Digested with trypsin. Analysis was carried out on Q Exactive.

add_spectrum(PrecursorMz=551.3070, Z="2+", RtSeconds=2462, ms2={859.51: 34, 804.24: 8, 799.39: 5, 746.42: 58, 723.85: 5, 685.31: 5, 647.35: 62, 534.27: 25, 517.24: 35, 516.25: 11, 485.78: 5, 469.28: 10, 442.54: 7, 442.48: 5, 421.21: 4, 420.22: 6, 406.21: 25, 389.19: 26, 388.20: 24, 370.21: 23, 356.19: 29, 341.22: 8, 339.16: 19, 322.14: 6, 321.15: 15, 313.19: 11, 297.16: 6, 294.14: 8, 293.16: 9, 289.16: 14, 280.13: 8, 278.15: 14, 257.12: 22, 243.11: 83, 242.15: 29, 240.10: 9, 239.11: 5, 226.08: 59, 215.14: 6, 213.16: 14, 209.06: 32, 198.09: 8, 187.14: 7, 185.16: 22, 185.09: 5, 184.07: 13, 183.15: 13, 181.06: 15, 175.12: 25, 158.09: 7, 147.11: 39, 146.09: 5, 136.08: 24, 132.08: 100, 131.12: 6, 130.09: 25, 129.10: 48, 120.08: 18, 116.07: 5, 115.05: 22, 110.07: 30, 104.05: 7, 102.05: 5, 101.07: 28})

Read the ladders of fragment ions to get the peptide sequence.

The precursor's neutral mass is 1100.599 Da, given m/z 551.3070 and charge 2+.

From a start of water plus a proton (19.018), the y ions read from the C-terminal end:
y1 147.11: +128.09 = K
y2 278.15: +131.04 = M
y3 406.21: +128.06 = Q
y4 534.27: +128.06 = Q
y5 647.35: +113.08 = L/I
y6 746.42: +99.07 = V
y7 859.51: +113.09 = L/I
Step from the final y ion to the whole peptide (MH+): 242.10 = possibly N + Q

b-ion series, N-terminus onward, starting at 1.007 (a proton):
b2 243.11: +242.10 = possibly N + Q
b3 356.19: +113.08 = L/I

What the steps support is (242.10 Da)LVLQQMK; they leave the rest open. L = Leu or Ile.

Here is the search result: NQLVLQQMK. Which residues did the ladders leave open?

Gap 242.10 -> NQ (242.102)
Total: 1100.601 Da calculated, 1100.599 Da from the precursor.

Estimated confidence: 99%
Labelled peaks: Q immonium (101.07), M immonium (104.05), y1-H2O (129.10), y1-NH3 (130.09), y1 (147.11), int LV-CO (185.16), int LV (213.16), b2-NH3 (226.08), int QL (242.15), b2 (243.11), int QQ (257.12), y2 (278.15), b3-NH3 (339.16), int QLV (341.22), b3 (356.19), int LQQ (370.21), y3-H2O (388.20), y3-NH3 (389.19), y3 (406.21), int VLQQ (469.28), y4-H2O (516.25), y4-NH3 (517.24), y4 (534.27), y5 (647.35), y6 (746.42), y7 (859.51)